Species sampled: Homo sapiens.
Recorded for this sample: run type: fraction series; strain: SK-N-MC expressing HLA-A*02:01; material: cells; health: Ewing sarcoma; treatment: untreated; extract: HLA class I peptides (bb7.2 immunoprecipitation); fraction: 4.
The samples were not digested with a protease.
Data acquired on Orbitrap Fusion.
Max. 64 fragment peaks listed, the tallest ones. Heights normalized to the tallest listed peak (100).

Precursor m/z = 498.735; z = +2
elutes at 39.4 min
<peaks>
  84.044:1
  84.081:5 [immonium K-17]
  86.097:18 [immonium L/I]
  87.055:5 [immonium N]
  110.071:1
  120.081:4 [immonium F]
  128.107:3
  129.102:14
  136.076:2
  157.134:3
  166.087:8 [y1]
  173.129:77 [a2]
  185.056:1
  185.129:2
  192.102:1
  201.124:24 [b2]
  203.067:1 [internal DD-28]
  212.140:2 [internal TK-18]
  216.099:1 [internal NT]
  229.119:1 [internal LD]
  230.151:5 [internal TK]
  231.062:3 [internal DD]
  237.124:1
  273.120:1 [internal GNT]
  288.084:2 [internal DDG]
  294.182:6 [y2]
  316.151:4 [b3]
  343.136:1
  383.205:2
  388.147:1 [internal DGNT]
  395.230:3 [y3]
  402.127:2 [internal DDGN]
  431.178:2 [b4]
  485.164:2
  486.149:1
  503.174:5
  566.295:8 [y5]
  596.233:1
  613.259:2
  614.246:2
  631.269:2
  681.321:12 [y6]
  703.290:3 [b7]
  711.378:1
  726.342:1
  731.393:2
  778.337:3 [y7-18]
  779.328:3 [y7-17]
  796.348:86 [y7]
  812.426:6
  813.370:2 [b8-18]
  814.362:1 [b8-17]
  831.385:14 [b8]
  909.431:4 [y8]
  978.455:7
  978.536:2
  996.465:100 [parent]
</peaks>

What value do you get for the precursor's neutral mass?
First m/z − 1.00728, then × 2: 995.455 Da.

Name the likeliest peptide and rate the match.
SLDDGNTKF
Confidence: confident, 99%

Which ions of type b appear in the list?
b2, b3, b4, b7 and b8.

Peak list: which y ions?
y1, y2, y3, y5, y6, y7 and y8.